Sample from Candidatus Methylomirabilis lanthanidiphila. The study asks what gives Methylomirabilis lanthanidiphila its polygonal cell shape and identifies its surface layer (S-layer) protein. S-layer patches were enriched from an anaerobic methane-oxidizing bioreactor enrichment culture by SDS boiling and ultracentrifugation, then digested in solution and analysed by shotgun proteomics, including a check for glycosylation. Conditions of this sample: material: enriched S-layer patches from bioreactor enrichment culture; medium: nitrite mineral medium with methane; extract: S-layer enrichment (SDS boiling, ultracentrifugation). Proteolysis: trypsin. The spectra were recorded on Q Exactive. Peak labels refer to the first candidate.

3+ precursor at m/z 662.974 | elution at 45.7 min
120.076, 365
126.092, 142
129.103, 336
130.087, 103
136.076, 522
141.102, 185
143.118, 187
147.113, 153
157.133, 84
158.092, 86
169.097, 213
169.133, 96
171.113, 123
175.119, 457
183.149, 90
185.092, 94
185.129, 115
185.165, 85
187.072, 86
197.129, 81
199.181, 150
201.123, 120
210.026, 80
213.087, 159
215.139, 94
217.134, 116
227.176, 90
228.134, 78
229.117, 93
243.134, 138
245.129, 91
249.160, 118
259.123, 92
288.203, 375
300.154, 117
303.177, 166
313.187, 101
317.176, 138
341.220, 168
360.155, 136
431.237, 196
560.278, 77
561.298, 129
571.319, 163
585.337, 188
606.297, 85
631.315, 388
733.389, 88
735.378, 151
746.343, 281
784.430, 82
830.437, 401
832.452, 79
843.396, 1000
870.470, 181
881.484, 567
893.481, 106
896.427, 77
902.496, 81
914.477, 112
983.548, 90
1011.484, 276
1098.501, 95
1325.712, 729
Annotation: y1 +R at 175.12; y4 +GQA at 431.24; y5 +E at 560.28; y6 +A at 631.32; y7 +D at 746.34; y8 +P at 843.40; y10 +PA at 1011.48; b2 +AD at 187.07; b3 +L at 300.15; y1-NH3 at 158.09; y9-H2O at 896.43; internal PFD at 360.16
Putative peptide: ADLEPFDTSPAPDAEGQAR
Match probability: 98%
Modified residues: none
Calculated mass: 1985.8967 Da
Share of listed intensity explained: 27%
Bond coverage: 9 of 18
Source protein: Uncharacterized protein (MELA_02953, A0A564ZMJ8)
Species: Candidatus Methylomirabilis